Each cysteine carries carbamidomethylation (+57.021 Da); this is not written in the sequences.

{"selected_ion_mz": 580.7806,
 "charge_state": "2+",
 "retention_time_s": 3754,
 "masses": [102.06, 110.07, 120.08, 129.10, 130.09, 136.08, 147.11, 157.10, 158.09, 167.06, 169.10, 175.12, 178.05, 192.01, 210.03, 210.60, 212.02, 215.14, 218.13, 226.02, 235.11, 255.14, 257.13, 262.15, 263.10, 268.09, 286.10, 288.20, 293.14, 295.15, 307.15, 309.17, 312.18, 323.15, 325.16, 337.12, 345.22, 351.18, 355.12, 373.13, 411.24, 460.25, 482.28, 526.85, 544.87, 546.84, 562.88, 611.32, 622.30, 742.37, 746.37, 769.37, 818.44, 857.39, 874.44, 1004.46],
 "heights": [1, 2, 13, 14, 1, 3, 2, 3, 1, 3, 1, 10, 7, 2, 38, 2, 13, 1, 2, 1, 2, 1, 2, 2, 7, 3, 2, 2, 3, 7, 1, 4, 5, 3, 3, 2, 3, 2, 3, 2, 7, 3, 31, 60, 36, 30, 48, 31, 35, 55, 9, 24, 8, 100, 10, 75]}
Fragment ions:
y1 175.12
y2 312.18
y3 411.24
y4 482.28
y5 611.32
y6 742.37
y7 857.39
y8 1004.46
b2 157.10
y1-NH3 158.09
y2-NH3 295.15
a2 129.10
int FD-CO 235.11
int FD 263.10
E immonium 102.06
H immonium 110.07
F immonium 120.08
Candidate peptides:
- GVFDMEAVHR | 99%
Mods: none
Chemical formula: C50H77N15O15S
Calculated monoisotopic mass: 1159.5444 Da
Mass error: +1.9 ppm
Backbone bonds with an ion: 8 of 9
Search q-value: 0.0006
Protein match: Glycoside hydrolase (CHLRE_03g171050v5, A0A2K3DX29)
Position in protein: 105-114
Protein's organism: Chlamydomonas reinhardtii
Neutral mass: 1159.547 Da
Stretches of unproven order: G1-V2

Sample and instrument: The material is from Chlamydomonas reinhardtii. The sample: material: isolated lipid droplets; treatment: nitrogen starvation; genotype: abhd1-2 knockout. Digestion protease: trypsin. Instrument | Q Exactive HF.